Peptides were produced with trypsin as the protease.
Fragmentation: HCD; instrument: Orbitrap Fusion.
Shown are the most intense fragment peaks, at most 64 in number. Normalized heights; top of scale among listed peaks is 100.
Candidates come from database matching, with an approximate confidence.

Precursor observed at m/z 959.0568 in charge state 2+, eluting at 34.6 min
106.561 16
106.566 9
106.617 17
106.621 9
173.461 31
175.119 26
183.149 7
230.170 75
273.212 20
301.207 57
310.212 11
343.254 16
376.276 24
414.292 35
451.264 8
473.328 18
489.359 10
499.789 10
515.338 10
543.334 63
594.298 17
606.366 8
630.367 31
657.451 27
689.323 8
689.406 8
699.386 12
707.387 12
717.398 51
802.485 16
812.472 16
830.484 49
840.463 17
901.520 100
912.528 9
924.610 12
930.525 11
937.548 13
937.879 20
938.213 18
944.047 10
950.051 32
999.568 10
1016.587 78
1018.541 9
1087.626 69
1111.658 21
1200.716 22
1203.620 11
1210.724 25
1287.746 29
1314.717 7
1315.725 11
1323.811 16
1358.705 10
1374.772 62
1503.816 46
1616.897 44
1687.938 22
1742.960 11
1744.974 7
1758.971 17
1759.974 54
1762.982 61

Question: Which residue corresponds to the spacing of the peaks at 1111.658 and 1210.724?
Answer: Between the peaks lies a gap of 99.066, matching valine (V), for which the residue mass is 99.068.

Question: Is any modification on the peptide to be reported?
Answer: Yes, modified as follows: a TMT 6/10/11-plex tag on the N-terminus.

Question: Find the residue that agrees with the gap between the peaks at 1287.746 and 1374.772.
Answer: Gap of 87.026 observed, consistent with residue mass 87.032 for serine (S).

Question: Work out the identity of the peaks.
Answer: 175.119 [y(1)+ +R], 594.298 [y(5)+], 707.387 [y(6)+ +I], 1016.587 [y(9)+ +PIV], 1087.626 [y(10)+ +A], 1200.716 [y(11)+ +I], 1287.746 [y(12)+ +S], 1374.772 [y(13)+ +S], 1503.816 [y(14)+ +E], 1616.897 [y(15)+ +L], 301.207 [b(1)+ +[TMT6plex]-A], 414.292 [b(2)+ +L], 543.334 [b(3)+ +E], 630.367 [b(4)+ +S], 717.398 [b(5)+ +S], 830.484 [b(6)+ +I], 901.520 [b(7)+ +A], 1111.658 [b(9)+ +PI], 1210.724 [b(10)+ +V], 1323.811 [b(11)+ +I], 451.264 [y(8)-H2O++], 999.568 [y(9)-NH3+], 499.789 [y(9)-H2O++], 699.386 [b(5)-H2O+], 812.472 [b(6)-H2O+], 273.212 [a(1)+], 515.338 [a(3)+], 689.406 [a(5)+], 802.485 [a(6)+], 950.051 [precursor-H2O++], 310.212 [PIV internal], 230.170 [whole tag]

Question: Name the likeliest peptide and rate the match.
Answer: [TMT6plex]-ALESSIAPIVIFASNR - 99%

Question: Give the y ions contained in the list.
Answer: y1, y5, y6, y9, y10, y11, y12, y13, y14 and y15.

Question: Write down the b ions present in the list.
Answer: b1, b2, b3, b4, b5, b6, b7, b9, b10 and b11.

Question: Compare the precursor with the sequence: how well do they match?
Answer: Expected m/z 959.0540; deviation +2.9 ppm.

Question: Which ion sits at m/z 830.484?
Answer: The signal at m/z 830.484 is annotated b(6)+: the first 6 residues (ALESSI), charge 1+.